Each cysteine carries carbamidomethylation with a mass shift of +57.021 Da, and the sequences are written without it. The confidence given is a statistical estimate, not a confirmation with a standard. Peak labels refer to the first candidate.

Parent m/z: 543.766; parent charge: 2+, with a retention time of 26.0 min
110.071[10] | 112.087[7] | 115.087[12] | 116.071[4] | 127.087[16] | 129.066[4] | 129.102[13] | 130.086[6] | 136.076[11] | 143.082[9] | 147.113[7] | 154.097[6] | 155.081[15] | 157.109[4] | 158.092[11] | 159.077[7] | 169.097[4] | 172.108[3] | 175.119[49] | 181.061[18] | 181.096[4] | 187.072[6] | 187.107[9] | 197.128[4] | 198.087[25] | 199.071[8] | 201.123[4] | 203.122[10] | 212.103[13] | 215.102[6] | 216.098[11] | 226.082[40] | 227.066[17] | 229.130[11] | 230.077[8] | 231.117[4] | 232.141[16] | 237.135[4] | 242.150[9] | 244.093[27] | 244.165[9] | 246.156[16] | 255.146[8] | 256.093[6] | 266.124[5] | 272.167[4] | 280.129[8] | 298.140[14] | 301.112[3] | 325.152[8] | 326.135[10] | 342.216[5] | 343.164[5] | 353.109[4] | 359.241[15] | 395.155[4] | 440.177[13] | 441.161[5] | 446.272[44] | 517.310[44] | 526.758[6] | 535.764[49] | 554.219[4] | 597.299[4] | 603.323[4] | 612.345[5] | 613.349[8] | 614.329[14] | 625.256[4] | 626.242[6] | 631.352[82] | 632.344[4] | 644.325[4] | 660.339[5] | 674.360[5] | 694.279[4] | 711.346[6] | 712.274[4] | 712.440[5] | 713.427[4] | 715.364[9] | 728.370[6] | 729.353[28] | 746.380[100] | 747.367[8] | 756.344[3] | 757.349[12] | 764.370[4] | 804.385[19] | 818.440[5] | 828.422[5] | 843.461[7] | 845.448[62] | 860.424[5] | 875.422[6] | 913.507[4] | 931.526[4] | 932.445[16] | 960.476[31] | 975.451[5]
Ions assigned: 175.119 y1 +R | 232.141 y2 +G | 747.367 y7 | 804.385 y8 +G | 875.422 y9 +A | 932.445 y10 +G | 155.081 b2 +GP | 212.103 b3 +G | 157.109 y1-H2O | 158.092 y1-NH3 | 729.353 y7-H2O | 127.087 a2 | 112.087 Imm-R-NH3
Proposed sequence: GPGAGSALEDGR
Chance of being right: 0.90
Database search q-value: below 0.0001

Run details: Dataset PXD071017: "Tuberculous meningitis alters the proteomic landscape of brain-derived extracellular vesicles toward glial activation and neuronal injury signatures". Source organism: Oryctolagus cuniculus. Conditions of this sample: material: brain-derived extracellular vesicles. Enzymatic digestion was performed using trypsin. Mass spectrometer: Orbitrap Exploris 240.